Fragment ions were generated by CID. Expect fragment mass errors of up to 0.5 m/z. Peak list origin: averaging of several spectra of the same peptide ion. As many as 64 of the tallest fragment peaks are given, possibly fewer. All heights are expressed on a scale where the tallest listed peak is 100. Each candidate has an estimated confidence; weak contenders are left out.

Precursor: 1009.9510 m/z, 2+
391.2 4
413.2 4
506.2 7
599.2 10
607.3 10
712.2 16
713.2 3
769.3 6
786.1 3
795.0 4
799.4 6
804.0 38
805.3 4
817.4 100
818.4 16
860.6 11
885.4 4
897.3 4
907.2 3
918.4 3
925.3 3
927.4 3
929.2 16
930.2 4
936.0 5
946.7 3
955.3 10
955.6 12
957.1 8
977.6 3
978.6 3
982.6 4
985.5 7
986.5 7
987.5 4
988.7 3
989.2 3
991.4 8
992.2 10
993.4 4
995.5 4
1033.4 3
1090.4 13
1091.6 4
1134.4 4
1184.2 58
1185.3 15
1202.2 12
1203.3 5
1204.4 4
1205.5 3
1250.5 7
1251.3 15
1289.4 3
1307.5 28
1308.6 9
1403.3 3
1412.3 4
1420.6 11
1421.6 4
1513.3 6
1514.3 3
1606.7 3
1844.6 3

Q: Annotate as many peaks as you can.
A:
391.2	y3 +SER
506.2	y4 +D
607.3	y5 +T
817.4	y7 +PL
1090.4	y9 +SW
1250.5	y10 +C[+57.0215]
1307.5	y11 +G
1420.6	y12 +I
1606.7	y14 +GE
804.0	y14(2+)
860.6	y15(2+) +I
413.2	b4
599.2	b6 +GE
712.2	b7 +I
769.3	b8 +G
929.2	b9 +C[+57.0215]
1844.6	b17
799.4	y7-H2O
985.5	y8-H2O
713.2	b7 isotope
818.4	y7 isotope
930.2	b9 isotope
1091.6	y9 isotope
1308.6	y11 isotope
1421.6	y12 isotope

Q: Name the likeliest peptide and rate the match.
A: C[+39.9949]GVIGEIGC[+57.0215]SWPLTDSER
Conf.: 99%
Competing matches: none found

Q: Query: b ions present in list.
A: b4, b6, b7, b8, b9 and b17.

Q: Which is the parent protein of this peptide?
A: N-acetyltaurine hydrolase (Pter, Q63530), residues 164 to 181.

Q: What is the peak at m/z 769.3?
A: Ion b8 is the peak at m/z 769.3: the first 8 residues (CGVIGEIG), charge 1+.